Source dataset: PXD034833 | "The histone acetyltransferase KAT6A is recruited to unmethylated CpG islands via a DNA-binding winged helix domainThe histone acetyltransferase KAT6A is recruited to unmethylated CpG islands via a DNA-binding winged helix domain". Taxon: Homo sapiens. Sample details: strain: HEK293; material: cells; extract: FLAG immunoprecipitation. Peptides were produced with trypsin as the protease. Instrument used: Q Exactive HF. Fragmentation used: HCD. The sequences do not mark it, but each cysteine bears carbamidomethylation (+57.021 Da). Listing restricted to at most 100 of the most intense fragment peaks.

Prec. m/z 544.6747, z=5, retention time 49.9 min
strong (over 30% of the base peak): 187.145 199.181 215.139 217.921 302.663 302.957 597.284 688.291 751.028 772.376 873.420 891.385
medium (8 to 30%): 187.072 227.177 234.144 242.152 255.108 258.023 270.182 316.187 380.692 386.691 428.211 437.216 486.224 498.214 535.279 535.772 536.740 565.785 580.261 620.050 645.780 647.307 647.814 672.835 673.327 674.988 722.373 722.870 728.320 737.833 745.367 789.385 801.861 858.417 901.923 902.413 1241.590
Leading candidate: ILQNPITHSLQVSESTHDDSRGER
Confidence in the match: high, 99%
Calculated mass: 2718.3321 Da | Mass error: +1.8 ppm | Explained intensity: 27% | Species: Homo sapiens | Neutral mass: 2718.337 Da | Order not shown by the fragments: Q3-N4, P5-T7, S13-E14, H17-D19, S20-R24
Identified fragments: 688.291 y12^2, 199.181 a2, 302.663 y5^2, 751.028 y20^3, 737.833 y13^2, 580.261 y10^2, 227.177 b2, 901.923 y16^2, 536.740 y9^2, 801.861 y14^2, 486.224 y8^2, 647.307 y17^3, 858.417 y15^2